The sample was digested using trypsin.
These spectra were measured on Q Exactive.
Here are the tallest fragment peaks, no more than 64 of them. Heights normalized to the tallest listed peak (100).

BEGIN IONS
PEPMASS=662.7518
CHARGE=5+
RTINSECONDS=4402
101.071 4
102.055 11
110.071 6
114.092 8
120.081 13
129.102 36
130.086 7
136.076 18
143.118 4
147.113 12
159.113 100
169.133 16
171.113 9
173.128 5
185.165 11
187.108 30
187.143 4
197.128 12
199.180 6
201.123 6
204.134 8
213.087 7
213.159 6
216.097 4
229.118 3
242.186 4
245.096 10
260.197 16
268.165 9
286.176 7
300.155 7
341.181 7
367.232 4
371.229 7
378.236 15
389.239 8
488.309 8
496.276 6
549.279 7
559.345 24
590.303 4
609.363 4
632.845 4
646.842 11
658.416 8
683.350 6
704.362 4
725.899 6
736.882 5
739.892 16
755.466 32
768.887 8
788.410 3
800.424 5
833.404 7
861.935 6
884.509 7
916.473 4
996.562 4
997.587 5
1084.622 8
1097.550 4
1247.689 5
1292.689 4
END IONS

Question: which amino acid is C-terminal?
Residue: lysine (K).

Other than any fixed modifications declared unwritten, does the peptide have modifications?
Yes - oxidation on M5 and oxidation on M16.

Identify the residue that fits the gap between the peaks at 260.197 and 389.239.
Between the peaks lies a gap of 129.042, matching glutamate (E), for which the residue mass is 129.043.

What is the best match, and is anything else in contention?
SVVLM(+15.99)SHLGRPDGIPM(+15.99)PDKYSLEPVAVELK
Confidence: confident
Other candidates: none

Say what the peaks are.
102.055  E immonium
110.071  H immonium
129.102  y1-H2O
130.086  y1-NH3
136.076  Y immonium
143.118  internal LG-CO
147.113  y1
159.113  a2
169.133  internal PV-CO
171.113  internal LG
173.128  internal SL-CO
185.165  internal VL-CO
187.108  b2
197.128  internal PV
201.123  internal SL
213.087  internal PD
213.159  internal VL
229.118  internal VE
242.186  y2-H2O
245.096  internal PM(+15.99)
260.197  y2
268.165  b3-H2O
286.176  b3
300.155  internal AVE
341.181  internal PDK
367.232  internal PVAV
371.229  y3-H2O
378.236  y7(2+)
389.239  y3
488.309  y4
496.276  internal PVAVE
559.345  y5
609.363  internal PVAVEL
658.416  y6
683.350  b13(2+)
704.362  internal PDKYSL
739.892  b14(2+)
755.466  y7
861.935  b16(2+)
884.509  y8
916.473  y16(2+)
997.587  y9
1084.622  y10
1247.689  y11

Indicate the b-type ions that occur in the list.
b2, b3, b13, b14 and b16.

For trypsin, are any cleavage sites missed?
After K19; 1 in total.

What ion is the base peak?
The signal at m/z 159.113 corresponds to a2, namely the first 2 residues (SV), charge 1+, minus CO.

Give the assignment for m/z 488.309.
m/z 488.309 corresponds to y4, i.e. the last 4 residues (VELK), charge 1+.